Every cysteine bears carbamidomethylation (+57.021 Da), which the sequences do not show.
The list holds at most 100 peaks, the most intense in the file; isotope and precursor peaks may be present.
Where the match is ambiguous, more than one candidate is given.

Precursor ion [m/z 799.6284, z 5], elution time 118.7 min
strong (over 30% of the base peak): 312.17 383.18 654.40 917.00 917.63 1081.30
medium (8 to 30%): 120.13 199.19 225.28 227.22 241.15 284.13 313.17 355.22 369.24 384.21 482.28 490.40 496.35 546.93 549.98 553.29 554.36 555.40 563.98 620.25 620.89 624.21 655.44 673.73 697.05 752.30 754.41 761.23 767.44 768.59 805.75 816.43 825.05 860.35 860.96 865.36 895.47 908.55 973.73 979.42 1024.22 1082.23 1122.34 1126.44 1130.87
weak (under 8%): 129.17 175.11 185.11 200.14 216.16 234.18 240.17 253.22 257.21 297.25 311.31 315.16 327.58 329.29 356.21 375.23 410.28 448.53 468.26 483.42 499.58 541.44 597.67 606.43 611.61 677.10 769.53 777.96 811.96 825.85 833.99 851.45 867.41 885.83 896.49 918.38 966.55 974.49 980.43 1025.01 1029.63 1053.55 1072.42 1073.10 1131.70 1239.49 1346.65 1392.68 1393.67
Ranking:
* [Gln->pyro-Glu]-QEAALGAGAAHSEALNFIVNTILAQKPELSAQLTAIGHR - 99%
Elemental formula: C176H285N51O55
Precursor error: -0.4 ppm
Bonds covered: 19 of 38
Measured neutral mass: 3993.106 Da
Peaks accounted for: imm. F = 120.13; y1 = 175.11; y3++ = 185.11; b2 = 241.15; a3 = 284.13; y2 or b3 = 312.17; a4 = 355.22; y3 = 369.24; b4 = 383.18; b4 isotope = 384.21; a5 = 468.26; y4 = 482.28; b5 = 496.35; b6 or y5 = 553.29; b14++ or b7 = 624.21; y6 = 654.40; y6 isotope = 655.44; y13++ = 697.05; b9 = 752.30; y21+++ = 754.41; y14++ = 761.23; y7 = 767.44; y15++ = 825.05; y8 = 895.47; y8 isotope = 896.49; b19-H2O++ = 908.55; y17++ or y25+++ = 917.00; b19++ = 917.63; y9 = 966.55; y18++ = 973.73; y19++ = 1024.22; y10 = 1053.55; y20++ = 1081.30; y21++ = 1130.87; y13 = 1392.68; y13 isotope = 1393.67

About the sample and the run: The sample was sourced from Salmonella phage SPN3US. Conditions of this sample: material: cells; medium: M9CA medium with glucose. Peptides were generated by digestion with trypsin. What were the spectra measured on? Orbitrap Fusion Lumos. MS2 resolution: low (0.5 m/z tolerance).